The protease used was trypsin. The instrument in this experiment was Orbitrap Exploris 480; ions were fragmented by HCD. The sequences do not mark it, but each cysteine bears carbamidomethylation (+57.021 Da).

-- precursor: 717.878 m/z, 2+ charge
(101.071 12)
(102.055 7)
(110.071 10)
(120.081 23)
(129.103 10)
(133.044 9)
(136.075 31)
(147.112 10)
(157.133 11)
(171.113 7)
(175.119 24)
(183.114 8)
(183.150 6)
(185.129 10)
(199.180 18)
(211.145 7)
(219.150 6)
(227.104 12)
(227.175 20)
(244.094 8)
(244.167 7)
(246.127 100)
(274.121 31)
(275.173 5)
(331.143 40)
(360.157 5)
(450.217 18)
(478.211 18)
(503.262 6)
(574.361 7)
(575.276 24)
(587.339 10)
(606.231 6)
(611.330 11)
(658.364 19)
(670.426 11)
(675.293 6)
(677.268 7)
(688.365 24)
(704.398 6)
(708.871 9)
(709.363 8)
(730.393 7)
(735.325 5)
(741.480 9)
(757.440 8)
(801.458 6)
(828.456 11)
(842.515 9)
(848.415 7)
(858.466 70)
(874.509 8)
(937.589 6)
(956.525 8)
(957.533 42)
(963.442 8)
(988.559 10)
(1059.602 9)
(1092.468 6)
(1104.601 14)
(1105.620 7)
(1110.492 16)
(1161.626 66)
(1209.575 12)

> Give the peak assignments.
- 147.112: y1
- 575.276: y6
- 688.365: y7
- 858.466: y9
- 957.533: y10
- 1104.601: y11
- 1161.626: y12
- 274.121: b2
- 331.143: b3
- 478.211: b4
- 129.103: y1-18
- 133.044: a1
- 246.127: a2
- 450.217: a4
- 708.871: prec-18^2+
- 709.363: prec-17^2+
- 171.113: internal IG
- 199.180: internal LL-28
- 227.175: internal LL
- 244.094: internal GAD
- 120.081: immonium F

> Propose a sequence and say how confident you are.
CIGFVGLLGADNAK
Certainty: confident

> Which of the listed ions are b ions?
b2, b3 and b4.

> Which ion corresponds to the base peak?
m/z 246.127 is a2: the first 2 residues (CI), charge 1+, minus CO.

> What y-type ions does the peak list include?
y1, y6, y7, y9, y10, y11 and y12.

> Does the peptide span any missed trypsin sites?
Missed cleavages: none.